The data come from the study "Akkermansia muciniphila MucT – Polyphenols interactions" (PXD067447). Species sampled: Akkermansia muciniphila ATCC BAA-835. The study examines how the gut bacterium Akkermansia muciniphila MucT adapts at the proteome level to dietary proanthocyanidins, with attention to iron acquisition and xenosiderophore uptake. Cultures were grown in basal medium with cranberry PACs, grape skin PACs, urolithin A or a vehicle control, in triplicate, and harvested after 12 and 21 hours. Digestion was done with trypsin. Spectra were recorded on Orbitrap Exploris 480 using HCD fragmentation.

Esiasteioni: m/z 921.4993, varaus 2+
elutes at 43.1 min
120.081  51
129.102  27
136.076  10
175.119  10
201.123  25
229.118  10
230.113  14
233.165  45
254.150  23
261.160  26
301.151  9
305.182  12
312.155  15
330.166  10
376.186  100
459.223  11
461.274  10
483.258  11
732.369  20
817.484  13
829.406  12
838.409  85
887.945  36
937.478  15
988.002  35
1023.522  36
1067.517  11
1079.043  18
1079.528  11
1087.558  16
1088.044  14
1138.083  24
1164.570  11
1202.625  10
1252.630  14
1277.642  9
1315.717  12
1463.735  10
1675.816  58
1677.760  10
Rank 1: DALQVLNSALAAKGWER (0.60); alternatively something unlisted (0.40)
Observed mass: 1840.984 Da
Explained peaks: y1 = 175.119, y11 = 1202.625, y12 = 1315.717
Probably mixed in: FLDLTQATVVPDWLECDRDKLTGK/3 at m/z 921.81, with b2 = 261.160, y3 = 305.182, b3 = 376.186, y7 = 817.484, y10 = 1164.570, y12 = 1463.735, y14 = 1675.816